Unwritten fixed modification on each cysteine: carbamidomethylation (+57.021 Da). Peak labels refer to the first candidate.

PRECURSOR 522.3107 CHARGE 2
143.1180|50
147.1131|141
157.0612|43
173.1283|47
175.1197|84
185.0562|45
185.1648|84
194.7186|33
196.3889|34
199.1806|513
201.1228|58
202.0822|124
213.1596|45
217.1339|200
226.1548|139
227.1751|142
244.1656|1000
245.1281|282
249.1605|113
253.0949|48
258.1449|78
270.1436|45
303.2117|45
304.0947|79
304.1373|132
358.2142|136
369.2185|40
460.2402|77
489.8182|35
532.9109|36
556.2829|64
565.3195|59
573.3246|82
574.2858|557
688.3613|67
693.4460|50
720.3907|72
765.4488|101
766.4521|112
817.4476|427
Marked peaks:
  147.1131 y1
  244.1656 y2
  460.2402 y4
  573.3246 y5
  720.3907 y6
  817.4476 y7
  227.1751 b2
  226.1548 y2-H2O
  199.1806 a2
  217.1339 int PF-CO
  245.1281 int PF
  358.2142 int IPF
  574.2858 int PFLTD
Potential peptides:
1) IIPFLTDPK (very strong)
Mods: none
Molecular formula: C51H82N10O13
Matched intensity: 68%
Source protein: Epoxide hydrolase 1 (EPHX1, A0A3Q1M9R4)
Position in protein: 219-227
Taxon: Bos taurus
Observed mass: 1042.607 Da

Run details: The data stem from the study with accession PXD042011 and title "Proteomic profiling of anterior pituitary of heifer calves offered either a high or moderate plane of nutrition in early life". The origin of the sample is Bos taurus. Recorded for this sample: material: anterior pituitary; time: 21 weeks of age. The peptides come from proteins digested with trypsin. Mass spectrometer: Q Exactive HF. Fragmentation method: HCD.